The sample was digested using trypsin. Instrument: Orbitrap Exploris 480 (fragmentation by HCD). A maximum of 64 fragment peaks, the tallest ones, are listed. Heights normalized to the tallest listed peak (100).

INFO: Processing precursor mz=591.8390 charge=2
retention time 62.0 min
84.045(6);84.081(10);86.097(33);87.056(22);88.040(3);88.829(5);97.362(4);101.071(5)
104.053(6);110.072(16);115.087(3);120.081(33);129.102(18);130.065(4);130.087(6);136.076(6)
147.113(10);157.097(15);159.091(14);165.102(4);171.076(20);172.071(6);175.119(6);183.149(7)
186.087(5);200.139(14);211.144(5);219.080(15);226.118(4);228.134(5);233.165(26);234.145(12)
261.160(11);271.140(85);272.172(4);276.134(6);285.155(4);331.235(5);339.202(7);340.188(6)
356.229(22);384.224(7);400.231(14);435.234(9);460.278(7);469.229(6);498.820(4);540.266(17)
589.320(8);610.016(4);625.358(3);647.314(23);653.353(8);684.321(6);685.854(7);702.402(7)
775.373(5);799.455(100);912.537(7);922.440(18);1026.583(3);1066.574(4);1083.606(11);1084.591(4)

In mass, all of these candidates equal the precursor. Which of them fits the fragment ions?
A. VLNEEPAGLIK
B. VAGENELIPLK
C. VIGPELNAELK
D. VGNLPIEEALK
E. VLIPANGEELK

Answer: D (VGNLPIEEALK). b and y ion matches: 2 for A, 3 for B, 3 for C, 13 for D and 2 for E.

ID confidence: 99%
Marked peaks: [(147.113, "y1"), (331.235, "y3"), (460.278, "y4"), (589.320, "y5"), (702.402, "y6"), (799.455, "y7"), (400.231, "y7²⁺"), (912.537, "y8"), (1026.583, "y9"), (1083.606, "y10"), (157.097, "b2"), (271.140, "b3"), (384.224, "b4"), (130.087, "y1-NH3"), (1066.574, "y10-NH3"), (129.102, "a2"), (356.229, "a4"), (172.071, "int(GN)"), (183.149, "int(LP-CO)"), (200.139, "int(NL-CO)"), (211.144, "int(LP)"), (228.134, "int(NL)"), (285.155, "int(GNL)"), (340.188, "int(PIE)"), (469.229, "int(PIEE)"), (540.266, "int(PIEEA)"), (653.353, "int(PIEEAL)"), (84.045, "immonium E-H2O"), (84.081, "immonium K-NH3"), (86.097, "immonium L/I"), (87.056, "immonium N")]
Likely interfering peptide: FIFQPDYPR, charge 2, m/z 591.80; its peaks: y1 175.119, b2 261.160, y2 272.172, y3 435.234, y5 647.314, y6 775.373, y7 922.440